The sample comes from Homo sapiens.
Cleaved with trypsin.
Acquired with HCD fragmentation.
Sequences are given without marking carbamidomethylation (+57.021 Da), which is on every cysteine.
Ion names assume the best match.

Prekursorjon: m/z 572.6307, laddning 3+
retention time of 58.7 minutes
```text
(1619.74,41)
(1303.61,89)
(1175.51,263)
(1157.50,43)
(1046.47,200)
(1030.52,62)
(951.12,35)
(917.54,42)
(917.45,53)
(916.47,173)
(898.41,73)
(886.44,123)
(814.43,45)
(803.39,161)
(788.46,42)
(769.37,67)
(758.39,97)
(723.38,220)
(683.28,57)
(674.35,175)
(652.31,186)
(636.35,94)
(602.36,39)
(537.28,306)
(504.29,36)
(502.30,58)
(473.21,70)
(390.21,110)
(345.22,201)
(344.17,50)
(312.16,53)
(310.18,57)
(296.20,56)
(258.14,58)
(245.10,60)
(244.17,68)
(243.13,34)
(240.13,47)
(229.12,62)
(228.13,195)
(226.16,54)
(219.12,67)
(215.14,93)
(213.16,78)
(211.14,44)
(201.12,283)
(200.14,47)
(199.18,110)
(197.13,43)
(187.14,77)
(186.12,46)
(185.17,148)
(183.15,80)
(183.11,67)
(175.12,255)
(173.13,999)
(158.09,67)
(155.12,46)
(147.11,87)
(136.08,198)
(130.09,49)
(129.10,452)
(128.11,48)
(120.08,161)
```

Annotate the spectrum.
ion	m/z
F immonium	120.08
Y immonium	136.08
y1-NH3	158.09
a2	173.13
y1	175.12
b2-H2O	183.11
int VL-CO	185.17
b2	201.12
int VL	213.16
int KE-H2O	240.13
int KE	258.14
b3-H2O	296.20
y3	390.21
y4	537.28
y5	636.35
y10++	652.31
y6	723.38
y12++	758.39
y7	886.44
y8	1046.47
y9-H2O	1157.50
y9	1175.51
y10	1303.61

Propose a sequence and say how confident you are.
TVLVKECYSVFTNR (confidence 99%)